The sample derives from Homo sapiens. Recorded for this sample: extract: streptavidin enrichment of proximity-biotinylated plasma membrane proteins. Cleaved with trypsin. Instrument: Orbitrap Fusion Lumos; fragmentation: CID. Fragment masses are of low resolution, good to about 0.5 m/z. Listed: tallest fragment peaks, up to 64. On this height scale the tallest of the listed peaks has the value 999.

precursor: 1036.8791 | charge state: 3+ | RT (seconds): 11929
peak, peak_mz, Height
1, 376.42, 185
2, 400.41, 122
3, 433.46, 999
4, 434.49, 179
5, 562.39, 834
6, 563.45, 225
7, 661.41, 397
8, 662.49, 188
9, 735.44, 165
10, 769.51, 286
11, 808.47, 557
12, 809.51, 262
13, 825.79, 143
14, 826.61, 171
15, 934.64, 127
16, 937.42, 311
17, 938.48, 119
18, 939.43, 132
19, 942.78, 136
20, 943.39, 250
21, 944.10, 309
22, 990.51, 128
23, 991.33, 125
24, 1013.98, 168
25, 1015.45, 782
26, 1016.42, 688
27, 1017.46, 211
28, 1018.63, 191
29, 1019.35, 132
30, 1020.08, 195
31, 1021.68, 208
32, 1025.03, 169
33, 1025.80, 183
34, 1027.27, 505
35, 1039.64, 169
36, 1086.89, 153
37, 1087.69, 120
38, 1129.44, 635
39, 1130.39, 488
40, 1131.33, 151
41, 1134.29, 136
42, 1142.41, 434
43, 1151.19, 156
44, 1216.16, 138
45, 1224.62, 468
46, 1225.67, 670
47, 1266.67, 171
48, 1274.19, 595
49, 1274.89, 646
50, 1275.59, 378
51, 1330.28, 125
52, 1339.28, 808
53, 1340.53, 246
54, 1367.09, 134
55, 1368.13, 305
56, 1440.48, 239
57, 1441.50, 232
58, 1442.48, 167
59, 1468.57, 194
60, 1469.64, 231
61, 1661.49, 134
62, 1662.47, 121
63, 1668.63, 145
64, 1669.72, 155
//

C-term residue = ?
K (lysine).

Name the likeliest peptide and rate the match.
(tmt)-AVTTQDAVNPIESLDTWTEFVEGK(tmt)
P(correct): 99%

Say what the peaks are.
433.46 (y2), 562.39 (y3), 1015.45 (b8), 1129.44 (b9), 1274.19 (b21++), 808.47 (y5), 1027.27 (b17-H2O++), 1130.39 (b9 M+1), 1224.62 (y8), 661.41 (y4), 937.42 (y6), 769.51 (b13-H2O++), 809.51 (y5 M+1), 943.39 (b16++), 1440.48 (y10), 1441.50 (y10 M+1), 563.45 (y3 M+1), 1468.57 (b12), 662.49 (y4 M+1), 376.42 (y1), 434.49 (y2 M+1), 1151.19 (b19++), 1086.89 (b18++), 1367.09 (b23++), 990.51 (y15++), 400.41 (b2), 938.48 (y6 M+1)

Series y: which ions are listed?
y1, y2, y3, y4, y5, y6, y8, y10 and y15.

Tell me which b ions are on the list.
b2, b8, b9, b12, b16, b18, b19, b21 and b23.

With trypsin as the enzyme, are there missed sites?
No missed sites.

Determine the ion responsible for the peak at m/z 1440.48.
Identity of m/z 1440.48: y10 - the last 10 residues (DTWTEFVEGK), charge 1+.